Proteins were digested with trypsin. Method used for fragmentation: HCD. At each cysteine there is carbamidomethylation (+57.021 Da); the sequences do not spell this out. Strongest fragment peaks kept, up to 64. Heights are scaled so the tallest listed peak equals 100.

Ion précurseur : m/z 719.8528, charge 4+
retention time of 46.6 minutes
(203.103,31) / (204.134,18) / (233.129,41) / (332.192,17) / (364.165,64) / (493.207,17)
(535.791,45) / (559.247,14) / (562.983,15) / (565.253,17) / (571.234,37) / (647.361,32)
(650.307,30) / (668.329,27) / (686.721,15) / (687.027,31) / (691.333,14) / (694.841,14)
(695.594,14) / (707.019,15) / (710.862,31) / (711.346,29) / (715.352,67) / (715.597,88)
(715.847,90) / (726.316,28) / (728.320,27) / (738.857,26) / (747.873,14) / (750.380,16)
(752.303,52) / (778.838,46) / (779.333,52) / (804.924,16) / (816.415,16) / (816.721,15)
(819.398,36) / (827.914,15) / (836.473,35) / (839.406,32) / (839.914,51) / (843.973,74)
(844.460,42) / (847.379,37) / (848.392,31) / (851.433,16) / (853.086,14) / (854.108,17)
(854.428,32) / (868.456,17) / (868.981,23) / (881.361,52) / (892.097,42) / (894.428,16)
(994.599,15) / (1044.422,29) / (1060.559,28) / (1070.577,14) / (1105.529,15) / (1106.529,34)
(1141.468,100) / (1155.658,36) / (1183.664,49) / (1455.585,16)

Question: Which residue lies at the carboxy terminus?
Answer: It is lysine (K).

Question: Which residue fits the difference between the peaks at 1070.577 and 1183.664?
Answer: Taking the difference yields 113.087, in agreement with leucine or isoleucine (L/I), residue mass 113.084.

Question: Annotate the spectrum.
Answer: 203.103 b2; 204.134 y2; 364.165 y3; 493.207 y4; 535.791 b9++; 565.253 y14+++; 571.234 y9++; 715.352 prec-H2O++++; 715.597 prec-NH3++++; 715.847 prec-NH3++++ M+1; 728.320 y12++; 752.303 y6; 778.838 y13++; 779.333 y13++ M+1; 836.473 b7; 847.379 y14++; 868.456 b15++; 881.361 y7; 892.097 y22+++; 1044.422 y8; 1070.577 b9; 1141.468 y9; 1155.658 a10; 1183.664 b10

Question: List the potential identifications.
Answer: TTNLIRHFSIHTGEKPYECVECGK
Conf.: 99%

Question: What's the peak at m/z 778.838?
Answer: The peak at m/z 778.838 comes from y13++, that is, the last 13 residues (TGEKPYECVECGK), charge 2+.